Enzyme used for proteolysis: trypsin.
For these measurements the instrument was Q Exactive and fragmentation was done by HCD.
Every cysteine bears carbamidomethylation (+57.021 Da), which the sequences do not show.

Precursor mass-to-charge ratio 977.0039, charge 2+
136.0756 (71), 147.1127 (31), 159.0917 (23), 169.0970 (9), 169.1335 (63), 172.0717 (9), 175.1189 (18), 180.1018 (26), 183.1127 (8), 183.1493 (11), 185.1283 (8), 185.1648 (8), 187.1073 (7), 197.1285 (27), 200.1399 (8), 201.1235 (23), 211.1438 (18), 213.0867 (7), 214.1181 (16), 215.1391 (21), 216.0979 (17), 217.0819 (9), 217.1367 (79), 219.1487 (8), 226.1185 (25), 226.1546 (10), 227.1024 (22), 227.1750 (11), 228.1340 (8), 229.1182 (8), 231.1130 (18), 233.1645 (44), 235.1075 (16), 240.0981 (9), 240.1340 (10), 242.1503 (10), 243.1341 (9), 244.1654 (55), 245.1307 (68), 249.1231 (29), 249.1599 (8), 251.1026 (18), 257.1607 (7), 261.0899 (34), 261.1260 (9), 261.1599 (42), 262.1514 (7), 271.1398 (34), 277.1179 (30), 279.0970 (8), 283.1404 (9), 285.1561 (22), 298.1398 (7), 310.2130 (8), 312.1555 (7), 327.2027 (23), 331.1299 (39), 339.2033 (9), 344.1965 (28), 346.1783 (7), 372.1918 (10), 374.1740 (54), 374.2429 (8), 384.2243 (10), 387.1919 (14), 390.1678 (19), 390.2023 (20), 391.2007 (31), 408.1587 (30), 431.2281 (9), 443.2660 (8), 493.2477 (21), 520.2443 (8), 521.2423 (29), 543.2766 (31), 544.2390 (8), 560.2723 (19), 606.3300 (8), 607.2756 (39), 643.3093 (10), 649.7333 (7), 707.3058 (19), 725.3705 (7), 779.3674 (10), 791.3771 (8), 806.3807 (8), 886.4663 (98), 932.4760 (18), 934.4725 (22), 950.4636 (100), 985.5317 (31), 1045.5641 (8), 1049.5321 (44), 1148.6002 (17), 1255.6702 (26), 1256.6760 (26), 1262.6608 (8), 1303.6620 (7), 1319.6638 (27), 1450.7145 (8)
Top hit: LMEFLGNVVPFVSEM(ox)PK 0.99
Modified residues: oxidation on M15; Formula: C90H141N19O25S2; Theoretical neutral mass: 1951.9787 Da; Explained intensity: 50%; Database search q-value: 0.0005; Observed mass: 1951.993 Da
Fragment matches:
147.1127 y1
217.1367 a2
226.1546 y2-H2O
244.1654 y2
245.1307 b2
271.1398 internal-GNV
285.1561 internal-LGN
327.2027 y3-CH4SO
344.1965 internal-VPF
346.1783 a3
372.1918 internal-EFL-H2O
374.1740 b3
384.2243 internal-LGNV
390.2023 internal-EFL
391.2007 y3
408.1587 internal-MEF
431.2281 internal-PFVS
443.2660 internal-VVPF
493.2477 a4
520.2443 y4
521.2423 b4
543.2766 y5-CH4SO
560.2723 internal-PFVSE
607.2756 y5
707.3058 internal-PFVSEM(ox)
886.4663 y8-CH4SO
950.4636 y8
985.5317 y9-CH4SO
1049.5321 y9
1148.6002 y10
1255.6702 y12-CH4SO
1256.6760 y12-CH4SO iso1
1319.6638 y12